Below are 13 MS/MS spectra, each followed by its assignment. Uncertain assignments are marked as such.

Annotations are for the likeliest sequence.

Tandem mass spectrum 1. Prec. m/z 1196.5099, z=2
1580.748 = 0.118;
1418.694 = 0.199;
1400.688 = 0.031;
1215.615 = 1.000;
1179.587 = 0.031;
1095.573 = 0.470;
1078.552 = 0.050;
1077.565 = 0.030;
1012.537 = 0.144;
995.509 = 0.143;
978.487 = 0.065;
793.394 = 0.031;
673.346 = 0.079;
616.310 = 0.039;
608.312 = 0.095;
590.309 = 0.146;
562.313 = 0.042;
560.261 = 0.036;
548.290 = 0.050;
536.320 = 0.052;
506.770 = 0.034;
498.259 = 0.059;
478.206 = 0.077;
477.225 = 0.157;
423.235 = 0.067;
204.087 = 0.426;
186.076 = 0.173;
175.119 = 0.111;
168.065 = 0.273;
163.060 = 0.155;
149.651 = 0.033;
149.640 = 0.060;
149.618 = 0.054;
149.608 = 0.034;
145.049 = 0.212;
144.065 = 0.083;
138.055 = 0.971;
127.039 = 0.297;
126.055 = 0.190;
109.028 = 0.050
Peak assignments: 138.06 = HexNAc fragment oxonium, 144.07 = HexNAc fragment oxonium, 168.07 = HexNAc-2H2O oxonium, 175.12 = y1, 186.08 = HexNAc-H2O oxonium, 204.09 = HexNAc oxonium, 423.24 = y3, 477.23 = b3, 506.77 = Y0 2+, 536.32 = y4, 562.31 = a4, 590.31 = b4, 608.31 = Y1 2+, 673.35 = b5-H2O, 1012.54 = Y0, 1215.62 = Y1, 1418.69 = Y2, 1580.75 = Y3
Best candidate: (+144.10)-MSN(+1378.48)ITFR at M+1 (90%)
Mods: an iTRAQ 4-plex tag on the N-terminus and an N-glycan of composition HexNAc2Hex6 on N3 | Chemical formula: C93[13C]3H159N14[15N]O52S | Bond coverage: 3 of 6 | Species: Mus musculus

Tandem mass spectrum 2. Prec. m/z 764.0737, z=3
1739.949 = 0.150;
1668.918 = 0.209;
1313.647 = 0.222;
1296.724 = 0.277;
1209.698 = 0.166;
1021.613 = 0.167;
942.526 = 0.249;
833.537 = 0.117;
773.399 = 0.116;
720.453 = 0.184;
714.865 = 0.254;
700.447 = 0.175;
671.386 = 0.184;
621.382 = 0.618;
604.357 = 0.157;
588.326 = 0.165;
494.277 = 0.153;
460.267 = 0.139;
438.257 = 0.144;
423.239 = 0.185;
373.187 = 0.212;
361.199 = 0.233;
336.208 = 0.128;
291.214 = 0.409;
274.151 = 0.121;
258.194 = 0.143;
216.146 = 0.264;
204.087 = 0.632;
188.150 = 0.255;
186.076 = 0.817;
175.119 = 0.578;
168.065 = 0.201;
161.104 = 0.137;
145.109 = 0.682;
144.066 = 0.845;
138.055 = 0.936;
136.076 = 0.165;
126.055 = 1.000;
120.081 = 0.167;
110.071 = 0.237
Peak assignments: 110.07 = H immonium, 120.08 = F immonium, 138.06 = HexNAc fragment oxonium, 144.07 = HexNAc fragment oxonium, 145.11 = tag ion, 168.07 = HexNAc-2H2O oxonium, 175.12 = y1, 186.08 = HexNAc-H2O oxonium, 188.15 = a1, 204.09 = HexNAc oxonium, 216.15 = b1, 373.19 = int(PFQ), 460.27 = b3, 588.33 = b4, 604.36 = y5-NH3, 621.38 = y5, 720.45 = y6, 833.54 = y7, 942.53 = Y0 2+, 1021.61 = y9, 1209.70 = y11, 1296.72 = y12, 1668.92 = y15
Best candidate: (+144.10)-APFQSSTTSLVPVHLR and O-linked sugar of composition HexNAc2 (+406.159 Da), position not fixed by the fragments (90%)

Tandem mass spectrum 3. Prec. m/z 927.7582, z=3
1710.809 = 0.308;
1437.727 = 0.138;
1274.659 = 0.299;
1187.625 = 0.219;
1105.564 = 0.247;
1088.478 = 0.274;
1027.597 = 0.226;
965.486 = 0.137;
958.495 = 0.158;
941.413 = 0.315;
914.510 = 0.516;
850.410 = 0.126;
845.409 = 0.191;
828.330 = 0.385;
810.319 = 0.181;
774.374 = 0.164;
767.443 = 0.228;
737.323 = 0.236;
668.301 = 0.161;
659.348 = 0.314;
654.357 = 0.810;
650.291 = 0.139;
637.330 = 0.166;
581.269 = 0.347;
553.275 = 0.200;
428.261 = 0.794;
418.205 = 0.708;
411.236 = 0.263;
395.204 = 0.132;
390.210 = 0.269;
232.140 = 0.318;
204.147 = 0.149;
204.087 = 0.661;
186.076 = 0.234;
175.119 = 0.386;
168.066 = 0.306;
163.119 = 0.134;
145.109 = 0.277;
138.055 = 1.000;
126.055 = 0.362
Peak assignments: none made
Best candidate: unassigned

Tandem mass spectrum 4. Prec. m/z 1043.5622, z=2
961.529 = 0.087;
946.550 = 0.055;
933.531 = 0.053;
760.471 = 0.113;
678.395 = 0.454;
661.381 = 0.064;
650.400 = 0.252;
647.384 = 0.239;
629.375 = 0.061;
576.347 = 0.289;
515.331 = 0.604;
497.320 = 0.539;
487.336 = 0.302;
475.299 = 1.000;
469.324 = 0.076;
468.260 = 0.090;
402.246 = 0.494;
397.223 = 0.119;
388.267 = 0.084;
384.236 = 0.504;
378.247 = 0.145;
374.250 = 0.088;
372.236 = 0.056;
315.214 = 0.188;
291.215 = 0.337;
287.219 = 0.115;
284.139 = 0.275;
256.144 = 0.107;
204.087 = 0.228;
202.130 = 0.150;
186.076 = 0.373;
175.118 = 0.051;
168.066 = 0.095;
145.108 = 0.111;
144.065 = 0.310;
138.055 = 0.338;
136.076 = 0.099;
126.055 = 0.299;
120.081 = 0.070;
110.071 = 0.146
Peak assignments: none made
Best candidate: unknown

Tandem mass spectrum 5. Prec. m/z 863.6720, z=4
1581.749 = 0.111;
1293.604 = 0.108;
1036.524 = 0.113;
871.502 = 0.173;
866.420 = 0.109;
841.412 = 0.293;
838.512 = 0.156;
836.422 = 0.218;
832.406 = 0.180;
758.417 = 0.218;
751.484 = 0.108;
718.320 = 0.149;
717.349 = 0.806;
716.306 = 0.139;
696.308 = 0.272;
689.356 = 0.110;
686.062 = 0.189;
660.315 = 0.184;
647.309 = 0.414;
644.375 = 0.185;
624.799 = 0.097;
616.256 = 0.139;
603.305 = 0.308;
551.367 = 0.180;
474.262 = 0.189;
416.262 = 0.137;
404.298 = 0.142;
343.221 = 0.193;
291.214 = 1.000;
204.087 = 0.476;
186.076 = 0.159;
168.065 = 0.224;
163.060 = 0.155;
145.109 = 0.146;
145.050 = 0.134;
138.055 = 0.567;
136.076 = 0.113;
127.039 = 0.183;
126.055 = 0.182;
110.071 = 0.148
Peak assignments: none made
Best candidate: no peptide assigned

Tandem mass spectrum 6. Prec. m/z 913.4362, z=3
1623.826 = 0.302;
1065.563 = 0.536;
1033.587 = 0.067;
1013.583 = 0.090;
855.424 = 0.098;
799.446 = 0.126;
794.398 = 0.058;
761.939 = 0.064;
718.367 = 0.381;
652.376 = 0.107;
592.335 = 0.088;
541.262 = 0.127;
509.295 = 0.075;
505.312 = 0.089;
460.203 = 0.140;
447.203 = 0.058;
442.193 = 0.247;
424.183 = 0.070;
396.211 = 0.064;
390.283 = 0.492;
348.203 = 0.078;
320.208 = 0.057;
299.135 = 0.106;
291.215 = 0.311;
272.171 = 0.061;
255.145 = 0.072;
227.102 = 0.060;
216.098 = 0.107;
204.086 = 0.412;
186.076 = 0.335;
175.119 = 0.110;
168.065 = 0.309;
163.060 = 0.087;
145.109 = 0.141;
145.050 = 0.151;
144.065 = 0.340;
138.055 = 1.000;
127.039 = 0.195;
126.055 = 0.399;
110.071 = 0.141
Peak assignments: none made
Best candidate: unassigned

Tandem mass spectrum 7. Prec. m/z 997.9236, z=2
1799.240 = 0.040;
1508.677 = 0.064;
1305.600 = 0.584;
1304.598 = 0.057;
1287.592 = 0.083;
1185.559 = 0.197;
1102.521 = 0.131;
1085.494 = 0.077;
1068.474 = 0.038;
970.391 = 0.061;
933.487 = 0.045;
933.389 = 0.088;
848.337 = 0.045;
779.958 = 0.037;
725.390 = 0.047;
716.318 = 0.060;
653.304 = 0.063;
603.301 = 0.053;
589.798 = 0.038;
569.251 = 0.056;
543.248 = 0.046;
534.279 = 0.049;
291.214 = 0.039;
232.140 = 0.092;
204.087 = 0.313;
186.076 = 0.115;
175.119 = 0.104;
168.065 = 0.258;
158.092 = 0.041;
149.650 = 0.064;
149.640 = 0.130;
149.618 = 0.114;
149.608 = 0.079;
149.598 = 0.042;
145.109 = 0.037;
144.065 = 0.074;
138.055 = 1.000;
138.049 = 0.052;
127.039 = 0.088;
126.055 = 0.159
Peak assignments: 138.06 = HexNAc fragment oxonium, 144.07 = HexNAc fragment oxonium, 145.11 = tag ion, 158.09 = y1-NH3, 168.07 = HexNAc-2H2O oxonium, 175.12 = y1, 186.08 = HexNAc-H2O oxonium, 204.09 = HexNAc oxonium, 534.28 = b3, 569.25 = y4, 603.30 = b4-H2O, 653.30 = Y1 2+, 716.32 = y5, 1102.52 = Y0, 1305.60 = Y1, 1508.68 = Y2
Best candidate: (+144.10)-QN(+892.32)FSFC(+57.02)R (90%)
Mods: an iTRAQ 4-plex tag on the N-terminus, an N-glycan of composition HexNAc2Hex3 on N2 and carbamidomethylation on C6 | Chemical formula: C79[13C]3H127N16[15N]O38S | Bond coverage: 3 of 6 | Species: Mus musculus

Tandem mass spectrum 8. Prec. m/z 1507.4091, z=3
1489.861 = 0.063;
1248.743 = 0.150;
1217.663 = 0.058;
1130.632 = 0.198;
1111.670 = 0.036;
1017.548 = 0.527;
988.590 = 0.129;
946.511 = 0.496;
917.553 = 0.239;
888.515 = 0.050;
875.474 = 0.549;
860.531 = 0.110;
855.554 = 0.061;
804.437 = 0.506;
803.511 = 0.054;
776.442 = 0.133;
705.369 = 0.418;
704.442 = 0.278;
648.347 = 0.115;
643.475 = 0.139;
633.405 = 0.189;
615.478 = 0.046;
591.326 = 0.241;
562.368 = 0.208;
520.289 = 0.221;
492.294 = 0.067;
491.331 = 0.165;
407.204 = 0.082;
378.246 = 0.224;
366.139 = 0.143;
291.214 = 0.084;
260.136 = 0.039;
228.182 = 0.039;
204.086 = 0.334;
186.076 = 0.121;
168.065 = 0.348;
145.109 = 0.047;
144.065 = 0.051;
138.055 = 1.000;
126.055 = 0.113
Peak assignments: none made
Best candidate: none found

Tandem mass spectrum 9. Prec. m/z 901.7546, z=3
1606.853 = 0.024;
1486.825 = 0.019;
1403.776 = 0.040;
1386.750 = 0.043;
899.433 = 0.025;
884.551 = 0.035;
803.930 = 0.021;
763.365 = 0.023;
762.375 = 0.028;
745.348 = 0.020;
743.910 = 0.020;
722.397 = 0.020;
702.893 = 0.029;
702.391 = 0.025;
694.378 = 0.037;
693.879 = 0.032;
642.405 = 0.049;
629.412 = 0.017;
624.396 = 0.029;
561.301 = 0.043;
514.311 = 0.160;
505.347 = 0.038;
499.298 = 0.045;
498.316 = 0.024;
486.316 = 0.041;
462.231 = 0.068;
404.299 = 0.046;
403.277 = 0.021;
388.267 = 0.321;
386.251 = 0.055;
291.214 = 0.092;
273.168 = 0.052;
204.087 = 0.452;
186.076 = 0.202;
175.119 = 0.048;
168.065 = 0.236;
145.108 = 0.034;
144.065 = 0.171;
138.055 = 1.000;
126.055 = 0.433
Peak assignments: 138.06 = HexNAc fragment oxonium, 144.07 = HexNAc fragment oxonium, 145.11 = tag ion, 168.07 = HexNAc-2H2O oxonium, 186.08 = HexNAc-H2O oxonium, 204.09 = HexNAc oxonium, 291.21 = y1, 404.30 = y2, 462.23 = b3, 505.35 = y3, 561.30 = b4, 624.40 = y4-H2O, 642.41 = y4, 702.39 = Y0 2+, 702.89 = Y0 2+ 13C, 745.35 = b6-NH3, 762.38 = b6, 803.93 = Y1 2+, 899.43 = b7, 1403.78 = Y0, 1606.85 = Y1
Best candidate: (+144.10)-STEVSN(+1298.48)HTLK(+144.10) at M+1 (90%)
Mods: an iTRAQ 4-plex tag on the N-terminus, an N-glycan of composition HexNAc4Hex3 on N6 and an iTRAQ 4-plex tag on K10 | Chemical formula: C104[13C]6H184N20[15N]2O55 | Bond coverage: 6 of 9 | Species: Mus musculus

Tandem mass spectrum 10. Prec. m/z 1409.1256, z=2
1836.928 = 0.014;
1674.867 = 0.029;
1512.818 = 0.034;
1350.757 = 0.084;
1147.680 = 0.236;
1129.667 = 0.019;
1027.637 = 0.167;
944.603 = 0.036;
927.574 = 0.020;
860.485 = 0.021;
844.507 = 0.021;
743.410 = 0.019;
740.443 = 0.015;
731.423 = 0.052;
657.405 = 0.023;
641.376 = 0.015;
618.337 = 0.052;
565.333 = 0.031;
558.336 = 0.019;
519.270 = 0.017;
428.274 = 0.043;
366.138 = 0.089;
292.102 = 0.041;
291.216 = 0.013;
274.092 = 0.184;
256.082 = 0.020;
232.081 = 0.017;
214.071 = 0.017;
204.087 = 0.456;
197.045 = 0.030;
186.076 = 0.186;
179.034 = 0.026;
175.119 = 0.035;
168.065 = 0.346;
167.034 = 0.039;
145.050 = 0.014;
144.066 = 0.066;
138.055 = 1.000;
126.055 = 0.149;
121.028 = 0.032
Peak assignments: 138.06 = HexNAc fragment oxonium, 144.07 = HexNAc fragment oxonium, 168.07 = HexNAc-2H2O oxonium, 175.12 = y1, 186.08 = HexNAc-H2O oxonium, 204.09 = HexNAc oxonium, 274.09 = NeuAc-H2O oxonium, 292.10 = NeuAc oxonium, 366.14 = HexHexNAc oxonium, 558.34 = b4, 657.41 = b5, 944.60 = Y0, 1147.68 = Y1, 1350.76 = Y2, 1512.82 = Y3, 1674.87 = Y4, 1836.93 = Y5
Best candidate: (+144.10)-N(+1872.65)VTVVLR (90%)
Mods: an iTRAQ 4-plex tag on the N-terminus and an N-glycan of composition HexNAc3Hex6NeuAc1 on N1 | Chemical formula: C110[13C]3H193N16[15N]O64 | Bond coverage: 3 of 6 | Species: Mus musculus

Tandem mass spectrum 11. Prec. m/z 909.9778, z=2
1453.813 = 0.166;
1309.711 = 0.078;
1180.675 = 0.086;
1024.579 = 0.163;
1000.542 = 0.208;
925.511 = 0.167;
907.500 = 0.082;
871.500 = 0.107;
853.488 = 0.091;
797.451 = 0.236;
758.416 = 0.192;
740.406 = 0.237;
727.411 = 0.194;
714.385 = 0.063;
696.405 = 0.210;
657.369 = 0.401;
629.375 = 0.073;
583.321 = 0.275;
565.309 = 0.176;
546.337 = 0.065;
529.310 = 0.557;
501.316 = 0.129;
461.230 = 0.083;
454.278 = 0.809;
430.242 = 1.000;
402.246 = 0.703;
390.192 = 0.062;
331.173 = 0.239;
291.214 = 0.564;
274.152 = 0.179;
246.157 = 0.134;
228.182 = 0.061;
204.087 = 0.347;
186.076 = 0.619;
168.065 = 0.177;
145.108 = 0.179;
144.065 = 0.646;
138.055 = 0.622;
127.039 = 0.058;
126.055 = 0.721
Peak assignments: 138.06 = HexNAc fragment oxonium, 144.07 = HexNAc fragment oxonium, 145.11 = tag ion, 168.07 = HexNAc-2H2O oxonium, 186.08 = HexNAc-H2O oxonium, 204.09 = HexNAc oxonium, 246.16 = a1, 274.15 = b1, 291.21 = y1, 331.17 = b2, 402.25 = a3, 430.24 = b3, 454.28 = y2, 501.32 = a4, 529.31 = b4, 565.31 = y3-H2O, 583.32 = y3, 629.38 = a5, 657.37 = b5, 696.41 = y4, 727.41 = Y0 2+, 740.41 = b6-H2O, 758.42 = b6, 797.45 = y5, 853.49 = b7-H2O, 871.50 = b7, 907.50 = y6-H2O, 925.51 = y6, 1000.54 = b8, 1024.58 = y7, 1180.68 = y9, 1453.81 = Y0
Best candidate: (+144.10)-EGVVQT(+365.13)LEYK(+144.10) (90%)
Mods: an iTRAQ 4-plex tag on the N-terminus, O-linked sugar of composition HexNAc1Hex1 on T6 and an iTRAQ 4-plex tag on K10 | Chemical formula: C74[13C]6H131N15[15N]2O30 | Bond coverage: 9 of 9 | Species: Mus musculus

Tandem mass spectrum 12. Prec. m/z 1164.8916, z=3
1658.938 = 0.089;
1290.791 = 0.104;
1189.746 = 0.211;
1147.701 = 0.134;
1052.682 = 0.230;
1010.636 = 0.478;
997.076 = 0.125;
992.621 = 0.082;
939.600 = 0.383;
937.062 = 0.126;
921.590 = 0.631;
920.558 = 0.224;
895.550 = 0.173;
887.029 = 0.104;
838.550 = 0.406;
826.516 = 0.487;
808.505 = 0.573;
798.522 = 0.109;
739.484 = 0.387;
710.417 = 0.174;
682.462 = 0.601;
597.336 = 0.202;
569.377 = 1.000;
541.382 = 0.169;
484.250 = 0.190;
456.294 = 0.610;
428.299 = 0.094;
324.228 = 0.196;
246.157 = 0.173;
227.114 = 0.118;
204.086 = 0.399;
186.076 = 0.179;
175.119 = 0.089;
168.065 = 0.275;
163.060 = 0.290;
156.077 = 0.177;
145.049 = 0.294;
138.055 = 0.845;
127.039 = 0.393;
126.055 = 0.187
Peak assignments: 138.06 = HexNAc fragment oxonium, 168.07 = HexNAc-2H2O oxonium, 175.12 = y1, 186.08 = HexNAc-H2O oxonium, 204.09 = HexNAc oxonium, 324.23 = int(PLL), 838.55 = y7, 895.55 = Y0 2+, 921.59 = y8-H2O, 939.60 = y8, 997.08 = Y1 2+, 1052.68 = y9, 1189.75 = y10, 1290.79 = y11
Best candidate: (+144.10)-LN(+1702.58)QTHLTPLLLINR (90%)
Mods: an iTRAQ 4-plex tag on the N-terminus and an N-glycan of composition HexNAc2Hex8 on N2 | Chemical formula: C142[13C]3H246N25[15N]O71 | Bond coverage: 6 of 13 | Species: Mus musculus

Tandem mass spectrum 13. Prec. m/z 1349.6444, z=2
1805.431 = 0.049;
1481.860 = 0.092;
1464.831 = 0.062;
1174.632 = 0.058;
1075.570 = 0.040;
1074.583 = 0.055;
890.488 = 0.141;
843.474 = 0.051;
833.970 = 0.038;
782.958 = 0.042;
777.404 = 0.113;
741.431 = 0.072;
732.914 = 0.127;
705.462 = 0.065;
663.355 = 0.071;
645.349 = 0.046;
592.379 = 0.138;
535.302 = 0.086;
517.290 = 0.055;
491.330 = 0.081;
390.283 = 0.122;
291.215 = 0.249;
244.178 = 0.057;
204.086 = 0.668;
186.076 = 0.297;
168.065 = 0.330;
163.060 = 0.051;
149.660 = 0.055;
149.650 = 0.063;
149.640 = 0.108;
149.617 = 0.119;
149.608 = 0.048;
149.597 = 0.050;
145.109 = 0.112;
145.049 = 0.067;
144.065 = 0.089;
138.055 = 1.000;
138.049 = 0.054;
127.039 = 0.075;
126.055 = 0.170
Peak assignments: none made
Best candidate: none found

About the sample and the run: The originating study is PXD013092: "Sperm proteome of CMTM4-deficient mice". The sample analysed here came from Mus musculus. Sample details: material: sperm; itraq mix: Cmtm4 knockout and wild type. Protease: trypsin. Instrument of acquisition: Q Exactive.